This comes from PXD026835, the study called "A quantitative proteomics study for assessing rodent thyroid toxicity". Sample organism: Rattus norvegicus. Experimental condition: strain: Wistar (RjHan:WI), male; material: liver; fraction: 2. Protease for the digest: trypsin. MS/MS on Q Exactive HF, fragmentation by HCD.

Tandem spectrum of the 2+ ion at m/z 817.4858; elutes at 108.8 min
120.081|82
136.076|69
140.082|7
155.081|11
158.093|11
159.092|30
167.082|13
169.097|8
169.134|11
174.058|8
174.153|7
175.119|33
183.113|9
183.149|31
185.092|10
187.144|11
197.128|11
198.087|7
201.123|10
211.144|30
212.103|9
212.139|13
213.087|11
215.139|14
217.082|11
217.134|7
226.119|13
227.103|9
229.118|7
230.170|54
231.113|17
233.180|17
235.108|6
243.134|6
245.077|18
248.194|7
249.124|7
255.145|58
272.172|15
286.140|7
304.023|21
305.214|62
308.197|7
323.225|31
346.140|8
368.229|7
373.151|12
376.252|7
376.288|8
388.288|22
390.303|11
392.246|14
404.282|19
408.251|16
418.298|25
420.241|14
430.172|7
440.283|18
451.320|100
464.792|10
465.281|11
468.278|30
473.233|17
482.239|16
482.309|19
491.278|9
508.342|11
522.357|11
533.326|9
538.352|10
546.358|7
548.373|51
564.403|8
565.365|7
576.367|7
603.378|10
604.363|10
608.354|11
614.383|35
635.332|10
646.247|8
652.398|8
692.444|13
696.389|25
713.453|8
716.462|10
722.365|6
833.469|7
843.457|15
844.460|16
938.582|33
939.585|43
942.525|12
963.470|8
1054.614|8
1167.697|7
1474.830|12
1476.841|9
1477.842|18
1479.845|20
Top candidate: (tmtpro)-YIDFVPIPLPR
Match probability: 0.99
Modified residues: a TMTpro tag on the N-terminus
Molecular formula: C74[13C]7H125N15[15N]2O18
Monoisotopic mass: 1632.9564 Da
Backbone bonds with an ion: 7 of 10
Stretches of unproven order: I2-D3, P6-I7, P8-L9
Peaks accounted for:
- 120.081: imm(F)
- 136.076: imm(Y)
- 158.093: y1-NH3+
- 175.119: y1+
- 255.145: y2-NH3+
- 272.172: y2+
- 305.214: intact tag
- 308.197: internal PIP
- 368.229: y3-NH3+
- 440.283: a1+
- 465.281: y4-NH3+
- 468.278: b1+
- 482.309: y4+
- 692.444: y6+
- 696.389: b3+
- 843.457: b4+
- 844.460: b4+ isotope
- 938.582: y8+
- 942.525: b5+